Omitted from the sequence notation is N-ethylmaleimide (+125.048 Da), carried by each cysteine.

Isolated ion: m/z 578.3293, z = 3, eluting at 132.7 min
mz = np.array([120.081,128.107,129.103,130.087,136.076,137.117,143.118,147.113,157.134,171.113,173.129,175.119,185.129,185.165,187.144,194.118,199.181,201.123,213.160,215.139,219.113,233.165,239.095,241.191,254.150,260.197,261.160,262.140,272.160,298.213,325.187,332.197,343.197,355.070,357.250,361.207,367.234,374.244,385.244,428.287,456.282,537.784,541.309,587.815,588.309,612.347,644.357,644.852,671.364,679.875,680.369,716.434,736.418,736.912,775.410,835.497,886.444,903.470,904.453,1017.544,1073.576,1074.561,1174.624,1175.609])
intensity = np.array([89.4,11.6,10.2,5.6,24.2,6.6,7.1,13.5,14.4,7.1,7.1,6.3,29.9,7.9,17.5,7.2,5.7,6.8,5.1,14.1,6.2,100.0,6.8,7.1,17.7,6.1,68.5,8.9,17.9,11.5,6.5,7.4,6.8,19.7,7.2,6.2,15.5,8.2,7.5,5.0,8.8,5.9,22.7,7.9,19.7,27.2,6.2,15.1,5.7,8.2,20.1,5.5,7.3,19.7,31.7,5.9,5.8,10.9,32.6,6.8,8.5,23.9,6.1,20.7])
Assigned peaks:
- y1, 147.11
- y2, 260.20
- y5, 541.31
- y6, 612.35
- y7, 775.41
- y8, 904.45
- y9, 1017.54
- y10, 1074.56
- y10++, 537.78
- y11, 1175.61
- y11++, 588.31
- y12++, 644.85
- y13++, 680.37
- y14++, 736.91
- b2, 261.16
- b3, 374.24
- b7, 716.43
- y1-H2O, 129.10
- y1-NH3, 130.09
- y8-H2O, 886.44
- y13-H2O++, 671.36
- a2, 233.17
- int GI-CO, 143.12
- int IA-CO, 157.13
- int GI, 171.11
- int IA, 185.13
- int LT-CO, 187.14
- int LT, 215.14
- int LTG-H2O, 254.15
- int LTG, 272.16
- int IAL, 298.21
- int FIA, 332.20
- int ALTG, 343.20
- int LTGI, 385.24
- imm. F, 120.08
- imm. Y, 136.08
Suggested sequence: LFIALTGIQ(deam)YAGSHLK
Probability: 98%
Competing matches: none
Elemental formula: C82H129N19O22 | Theoretical neutral mass: 1731.9560 Da | Matched intensity: 77% | Bond coverage: 12 of 15 | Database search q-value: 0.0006 | Stretches of unproven order: L1-F2, G12-H14

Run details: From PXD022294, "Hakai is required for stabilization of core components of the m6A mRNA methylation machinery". Species sampled: Drosophila melanogaster. Sample conditions: strain: S2R+; material: cells; silac mix: Hakai knockdown (heavy) vs lacZ control knockdown (light), forward. Protein cleavage by trypsin. Data were collected with HCD fragmentation on Q Exactive Plus.